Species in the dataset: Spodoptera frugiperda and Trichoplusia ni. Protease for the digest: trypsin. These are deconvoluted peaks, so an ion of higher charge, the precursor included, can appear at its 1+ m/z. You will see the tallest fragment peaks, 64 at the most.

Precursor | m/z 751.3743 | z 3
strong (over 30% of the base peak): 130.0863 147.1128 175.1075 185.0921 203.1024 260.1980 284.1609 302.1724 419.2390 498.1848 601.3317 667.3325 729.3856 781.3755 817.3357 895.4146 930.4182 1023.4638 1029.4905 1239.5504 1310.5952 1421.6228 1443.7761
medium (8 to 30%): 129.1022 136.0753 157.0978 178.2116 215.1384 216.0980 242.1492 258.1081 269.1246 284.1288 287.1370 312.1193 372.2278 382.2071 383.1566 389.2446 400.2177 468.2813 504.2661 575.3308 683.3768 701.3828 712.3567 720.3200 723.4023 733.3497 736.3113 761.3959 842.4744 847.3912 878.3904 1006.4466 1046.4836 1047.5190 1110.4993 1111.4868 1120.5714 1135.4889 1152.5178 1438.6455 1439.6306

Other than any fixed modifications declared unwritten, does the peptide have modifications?
None to report.

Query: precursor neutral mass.
Computed: 2251.101 Da. Method: (m/z − 1.00728) × 3.

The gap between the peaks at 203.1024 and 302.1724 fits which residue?
Measured gap 99.0700 versus residue mass 99.0684: a match to valine (V).

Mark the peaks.
147.1128 -> y(1)+ +K, 260.1980 -> y(2)+ +I, 389.2446 -> y(3)+ +E, 504.2661 -> y(4)+ +D, 667.3325 -> y(5)+ +Y, 781.3755 -> y(6)+ +N, 895.4146 -> y(7)+ +N, 1023.4638 -> y(8)+ +Q, 1152.5178 -> y(9)+ +E, 1239.5504 -> y(10)+ +S, 1310.5952 -> y(11)+ +A, 1438.6455 -> y(12)+ +Q, 203.1024 -> b(2)+ +TT, 302.1724 -> b(3)+ +V, 701.3828 -> b(7)+, 129.1022 -> y(1)-H2O+, 130.0863 -> y(1)-NH3+, 878.3904 -> y(7)-NH3+, 1006.4466 -> y(8)-NH3+, 1135.4889 -> y(9)-NH3+, 1421.6228 -> y(12)-NH3+, 185.0921 -> b(2)-H2O+, 284.1609 -> b(3)-H2O+, 468.2813 -> b(5)-H2O+, 683.3768 -> b(7)-H2O+, 175.1075 -> a(2)+, 215.1384 -> internal TL, 216.0980 -> internal NT, 242.1492 -> internal LQ, 258.1081 -> internal EQ, 269.1246 -> internal ANT-H2O, 287.1370 -> internal ANT, 400.2177 -> internal LANT, 136.0753 -> imm(Y)

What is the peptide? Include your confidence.
TTVLANTLQASEQNNYDEIK (near certain, 99%)

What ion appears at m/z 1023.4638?
At m/z 1023.4638 the ion is y(8)+, which denotes the last 8 residues (QNNYDEIK), charge 1+.

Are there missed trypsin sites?
It has none.